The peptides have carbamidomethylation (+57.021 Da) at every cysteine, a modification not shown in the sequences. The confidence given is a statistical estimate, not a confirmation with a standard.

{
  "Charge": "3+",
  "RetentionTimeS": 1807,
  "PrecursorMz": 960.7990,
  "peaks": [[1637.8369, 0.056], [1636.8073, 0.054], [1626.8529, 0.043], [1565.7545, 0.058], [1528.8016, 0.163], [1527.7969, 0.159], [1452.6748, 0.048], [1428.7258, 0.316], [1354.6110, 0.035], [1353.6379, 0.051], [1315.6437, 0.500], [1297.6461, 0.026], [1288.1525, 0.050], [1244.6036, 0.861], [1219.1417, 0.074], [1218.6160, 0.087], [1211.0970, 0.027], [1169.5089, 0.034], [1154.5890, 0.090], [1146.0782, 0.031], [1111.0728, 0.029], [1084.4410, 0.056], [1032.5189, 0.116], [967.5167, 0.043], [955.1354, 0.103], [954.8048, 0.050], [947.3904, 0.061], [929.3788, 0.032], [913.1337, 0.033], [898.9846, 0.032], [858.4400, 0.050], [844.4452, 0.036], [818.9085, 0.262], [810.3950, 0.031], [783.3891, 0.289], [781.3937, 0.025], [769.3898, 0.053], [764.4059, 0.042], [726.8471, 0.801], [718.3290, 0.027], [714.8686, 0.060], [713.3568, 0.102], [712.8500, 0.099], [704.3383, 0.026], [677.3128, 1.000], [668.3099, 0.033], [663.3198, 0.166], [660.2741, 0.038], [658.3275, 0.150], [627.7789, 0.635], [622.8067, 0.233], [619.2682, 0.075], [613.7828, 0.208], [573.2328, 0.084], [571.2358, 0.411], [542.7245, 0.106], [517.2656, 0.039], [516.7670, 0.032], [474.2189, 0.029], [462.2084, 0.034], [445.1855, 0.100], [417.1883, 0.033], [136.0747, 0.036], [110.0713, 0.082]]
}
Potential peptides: {"SGYHQSASEHGLVVIAPDTSPRGCNIK": "90%"}
PTMs: only the fixed ones | Monoisotopic mass: 2879.3984 Da | Mass error: -8.1 ppm | From protein: S-formylglutathione hydrolase (ESD, P10768) | Position in protein: 65-91 | Taxon: Homo sapiens | Observed mass: 2879.375 Da
Ion assignments: 844.4452: y7 | 1032.5189: y9 | 516.7670: y9++ | 1244.6036: y11 | 622.8067: y11++ | 1315.6437: y12 | 658.3275: y12++ | 1428.7258: y13 | 714.8686: y13++ | 1527.7969: y14 | 764.4059: y14++ | 1626.8529: y15 | 898.9846: y17++ | 967.5167: y18++ | 1111.0728: y21++ | 1154.5890: y22++ | 1218.6160: y23++ | 858.4400: y24+++ | 445.1855: b4 | 660.2741: b6 | 947.3904: b9 | 1084.4410: b10 | 542.7245: b10++ | 571.2358: b11++ | 627.7789: b12++ | 677.3128: b13++ | 1452.6748: b14 | 726.8471: b14++ | 783.3891: b15++ | 1636.8073: b16 | 818.9085: b16++ | 1146.0782: y22-NH3++ | 929.3788: b9-H2O | 619.2682: b12-NH3++ | 668.3099: b13-H2O++ | 718.3290: b14-NH3++ | 810.3950: b16-NH3++ | 417.1883: a4 | 954.8048: parent-H2O+++ | 955.1354: parent-NH3+++ | 110.0713: imm. H | 136.0747: imm. Y | 517.2656: y9++ 13C | 1528.8016: y14 13C

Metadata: The sample was taken from Homo sapiens. The digestion used trypsin. Fragmented by HCD.